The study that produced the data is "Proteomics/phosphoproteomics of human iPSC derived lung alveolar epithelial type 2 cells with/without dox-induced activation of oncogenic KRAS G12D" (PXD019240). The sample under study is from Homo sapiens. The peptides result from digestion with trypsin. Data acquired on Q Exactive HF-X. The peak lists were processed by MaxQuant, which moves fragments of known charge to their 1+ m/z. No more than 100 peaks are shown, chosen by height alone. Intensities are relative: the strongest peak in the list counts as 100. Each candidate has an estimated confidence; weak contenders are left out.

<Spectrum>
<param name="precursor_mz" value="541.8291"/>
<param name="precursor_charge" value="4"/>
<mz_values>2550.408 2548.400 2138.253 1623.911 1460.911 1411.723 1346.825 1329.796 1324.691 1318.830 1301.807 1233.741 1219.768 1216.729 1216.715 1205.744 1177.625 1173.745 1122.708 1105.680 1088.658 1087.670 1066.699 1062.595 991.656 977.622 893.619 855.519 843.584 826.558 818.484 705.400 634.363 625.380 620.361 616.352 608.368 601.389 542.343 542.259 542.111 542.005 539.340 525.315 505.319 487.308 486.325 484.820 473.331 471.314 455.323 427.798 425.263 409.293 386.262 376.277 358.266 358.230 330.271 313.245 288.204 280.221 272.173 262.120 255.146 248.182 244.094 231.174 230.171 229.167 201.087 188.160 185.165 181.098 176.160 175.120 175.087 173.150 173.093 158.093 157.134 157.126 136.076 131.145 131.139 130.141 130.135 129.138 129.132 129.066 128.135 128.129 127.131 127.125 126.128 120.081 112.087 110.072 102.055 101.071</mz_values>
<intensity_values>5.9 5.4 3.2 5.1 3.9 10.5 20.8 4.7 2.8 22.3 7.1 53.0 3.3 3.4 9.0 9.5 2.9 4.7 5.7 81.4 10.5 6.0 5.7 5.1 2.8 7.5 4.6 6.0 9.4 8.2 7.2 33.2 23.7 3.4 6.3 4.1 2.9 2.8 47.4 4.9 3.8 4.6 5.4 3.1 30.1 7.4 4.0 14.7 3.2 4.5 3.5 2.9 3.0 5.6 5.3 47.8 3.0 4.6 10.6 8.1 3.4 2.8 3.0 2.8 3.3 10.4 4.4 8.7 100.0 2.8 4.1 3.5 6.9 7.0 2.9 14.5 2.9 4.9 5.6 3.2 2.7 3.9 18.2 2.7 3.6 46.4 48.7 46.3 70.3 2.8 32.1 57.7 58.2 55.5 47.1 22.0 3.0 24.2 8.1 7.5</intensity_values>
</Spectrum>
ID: QK[TMT6plex]K[TMT6plex]FDQLLAEEK[TMT6plex]
ID confidence: 0.99
Modified residues: a TMT 6/10/11-plex tag on K2, a TMT 6/10/11-plex tag on K3 and a TMT 6/10/11-plex tag on K12; Formula: C90[13C]12H169N20[15N]3O27; Share of listed intensity explained: 74%; Backbone bonds with an ion: 9 of 11; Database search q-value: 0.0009; Observed mass: 2163.287 Da
Assignments: 101.071 a1+, 102.055 Imm-E, 120.081 Imm-F, 126.128 reporter ion, 127.125 reporter ion, 127.131 reporter ion, 128.129 reporter ion, 128.135 reporter ion, 129.132 reporter ion, 129.138 reporter ion, 130.135 reporter ion, 130.141 reporter ion, 131.139 reporter ion, 131.145 reporter ion, 173.093 int AE-CO, 201.087 int AE, 230.171 cleaved tag, 231.174 cleaved tag isotope, 244.094 int DQ, 358.266 y1-H2O+, 376.277 y1+, 486.325 b2+, 487.308 b8+++, 505.319 y2+, 608.368 b6-H2O++, 616.352 y3-H2O+, 620.361 int K[TMT6plex]FD, 634.363 y3+, 705.400 y4+, 818.484 y5+, 826.558 b3-NH3+, 843.584 b3+, 977.622 int K[TMT6plex]K[TMT6plex]FD, 1087.670 b5-H2O+, 1088.658 b5-NH3+, 1105.680 b5+, 1205.744 a6+, 1216.715 b6-NH3+, 1233.741 b6+, 1318.830 a7+, 1329.796 b7-NH3+, 1346.825 b7+